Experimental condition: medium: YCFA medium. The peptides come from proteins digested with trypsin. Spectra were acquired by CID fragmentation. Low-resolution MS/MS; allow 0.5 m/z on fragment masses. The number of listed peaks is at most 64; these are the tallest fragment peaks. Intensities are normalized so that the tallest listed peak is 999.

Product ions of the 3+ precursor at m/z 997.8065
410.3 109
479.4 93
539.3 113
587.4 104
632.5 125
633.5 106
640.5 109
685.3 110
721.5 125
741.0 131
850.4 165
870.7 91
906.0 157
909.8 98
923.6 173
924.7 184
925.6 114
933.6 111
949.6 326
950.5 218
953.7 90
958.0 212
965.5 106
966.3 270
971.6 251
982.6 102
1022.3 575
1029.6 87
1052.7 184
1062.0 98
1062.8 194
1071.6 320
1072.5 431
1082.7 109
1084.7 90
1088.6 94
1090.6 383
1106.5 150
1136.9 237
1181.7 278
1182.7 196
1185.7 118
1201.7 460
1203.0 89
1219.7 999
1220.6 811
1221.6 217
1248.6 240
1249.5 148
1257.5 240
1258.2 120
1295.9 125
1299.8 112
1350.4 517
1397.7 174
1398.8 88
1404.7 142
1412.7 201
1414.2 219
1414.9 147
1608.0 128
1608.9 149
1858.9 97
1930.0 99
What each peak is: b10 1219.7, b10 isotope 1220.6, b18^2 1022.3, b10-18 1201.7, b9 1090.6, y8 949.6, b19^2 1071.6, b8-18 971.6, b22^2 1257.5, y8 isotope 950.5, b19-18^2 or y9 1062.8, y7 850.4, y13-18 1414.9, y6 721.5, b5 632.5, b17^2 965.5, b17 1930.0, b16 1858.9, y4 479.4
Match: M(ox)EELILDETEPQDALDALVEEINAQF (90%)
PTMs: oxidation on M1 | Precursor mass error: +0.7 ppm | Explained intensity: 45% | Source protein: Multiple sugar transport system substrate-binding protein (SAMN02745229_01938, A0A1M5Z3V3) | Neutral mass: 2990.398 Da | Order taken from the database: M1-I5, L6-T9, P11-D16, E21-I22, N23-F26